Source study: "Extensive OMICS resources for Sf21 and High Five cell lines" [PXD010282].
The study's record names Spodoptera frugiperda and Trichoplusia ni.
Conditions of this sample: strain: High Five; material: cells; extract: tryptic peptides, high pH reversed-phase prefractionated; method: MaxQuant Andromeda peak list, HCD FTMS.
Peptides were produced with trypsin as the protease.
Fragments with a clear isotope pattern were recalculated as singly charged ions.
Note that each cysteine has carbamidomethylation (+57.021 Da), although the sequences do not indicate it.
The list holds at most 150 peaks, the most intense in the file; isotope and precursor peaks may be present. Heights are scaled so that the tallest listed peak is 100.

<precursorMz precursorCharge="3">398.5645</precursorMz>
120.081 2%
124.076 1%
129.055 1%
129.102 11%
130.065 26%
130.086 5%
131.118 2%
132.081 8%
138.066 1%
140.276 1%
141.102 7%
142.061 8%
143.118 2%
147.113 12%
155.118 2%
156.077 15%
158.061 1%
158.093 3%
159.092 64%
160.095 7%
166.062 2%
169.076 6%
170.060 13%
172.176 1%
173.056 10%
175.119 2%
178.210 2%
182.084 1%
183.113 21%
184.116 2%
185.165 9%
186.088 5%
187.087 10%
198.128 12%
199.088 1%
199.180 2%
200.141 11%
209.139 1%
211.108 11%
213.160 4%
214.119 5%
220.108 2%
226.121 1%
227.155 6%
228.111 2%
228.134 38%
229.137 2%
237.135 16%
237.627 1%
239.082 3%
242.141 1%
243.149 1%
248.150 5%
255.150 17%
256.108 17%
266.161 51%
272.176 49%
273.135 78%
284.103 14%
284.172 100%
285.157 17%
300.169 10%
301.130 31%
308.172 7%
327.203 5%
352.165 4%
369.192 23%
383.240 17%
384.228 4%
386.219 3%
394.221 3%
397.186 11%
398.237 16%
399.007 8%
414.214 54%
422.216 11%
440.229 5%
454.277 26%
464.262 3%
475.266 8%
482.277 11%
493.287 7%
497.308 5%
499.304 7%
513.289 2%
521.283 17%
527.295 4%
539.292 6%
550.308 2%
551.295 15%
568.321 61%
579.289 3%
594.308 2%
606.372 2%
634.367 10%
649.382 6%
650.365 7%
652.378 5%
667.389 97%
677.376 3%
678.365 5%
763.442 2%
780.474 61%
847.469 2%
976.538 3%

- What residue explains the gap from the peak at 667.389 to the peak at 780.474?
  gap=113.085; residue=leucine or isoleucine (L/I); residue mass=113.084

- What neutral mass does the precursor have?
  1192.672 Da [(m/z − 1.00728) × 3].

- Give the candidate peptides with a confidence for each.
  {"INWIVNAVHK": "secure, 99%"}

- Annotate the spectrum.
  y(1)-H2O: 129.102
y(1)-NH3: 130.086
y(1): 147.113
int. NA-CO: 158.093
W immonium: 159.092
W immonium 13C: 160.095
int. IV-CO: 185.165
int. NA: 186.088
a(2): 200.141
int. VH-CO: 209.139
b(2)-NH3: 211.108
int. IV: 213.160
int. VN: 214.119
b(2): 228.134
b(2) 13C: 229.137
int. VH: 237.135
y(2)-H2O: 266.161
int. WI-CO: 272.176
int. NW-CO: 273.135
y(2): 284.172
int. VNA: 285.157
int. WI: 300.169
int. NW: 301.130
int. AVH: 308.172
int. IVN: 327.203
y(3): 383.240
a(3): 386.219
int. IVNA: 398.237
b(3): 414.214
int. NAVH: 422.216
y(4): 454.277
y(8)-NH3++: 475.266
a(4): 499.304
b(4): 527.295
y(5)-NH3: 551.295
y(5): 568.321
y(6)-NH3: 650.365
y(6): 667.389
y(7)-NH3: 763.442
y(7): 780.474